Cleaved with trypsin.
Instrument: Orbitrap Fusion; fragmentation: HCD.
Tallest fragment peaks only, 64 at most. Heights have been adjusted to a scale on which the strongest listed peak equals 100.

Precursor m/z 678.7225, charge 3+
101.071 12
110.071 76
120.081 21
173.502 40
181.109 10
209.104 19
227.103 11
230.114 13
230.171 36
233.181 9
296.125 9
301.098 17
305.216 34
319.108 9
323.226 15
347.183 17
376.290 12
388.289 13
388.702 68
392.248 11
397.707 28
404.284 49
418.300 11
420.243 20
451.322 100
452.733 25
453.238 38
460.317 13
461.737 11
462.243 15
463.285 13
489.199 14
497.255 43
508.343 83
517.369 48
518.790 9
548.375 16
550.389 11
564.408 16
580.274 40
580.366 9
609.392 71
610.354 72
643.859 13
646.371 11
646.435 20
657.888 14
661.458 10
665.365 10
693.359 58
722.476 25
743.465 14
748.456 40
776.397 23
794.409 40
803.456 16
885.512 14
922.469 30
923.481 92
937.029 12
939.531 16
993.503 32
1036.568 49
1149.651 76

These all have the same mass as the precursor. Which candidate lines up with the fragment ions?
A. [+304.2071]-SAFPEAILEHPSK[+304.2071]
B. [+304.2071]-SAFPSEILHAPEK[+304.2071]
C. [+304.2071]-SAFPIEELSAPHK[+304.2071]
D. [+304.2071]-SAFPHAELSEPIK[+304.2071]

B, i.e. [+304.2071]-SAFPSEILHAPEK[+304.2071].

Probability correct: 99%
Peak annotations:
m/z 110.071: Imm-H
m/z 120.081: Imm-F
m/z 305.216: whole tag
m/z 392.248: b1+
m/z 451.322: y1+
m/z 463.285: b2+
m/z 580.366: y2+
m/z 610.354: b3+
m/z 643.859: b9++
m/z 748.456: y4+
m/z 885.512: y5+
m/z 923.481: b6+
m/z 1036.568: b7+
m/z 1149.651: b8+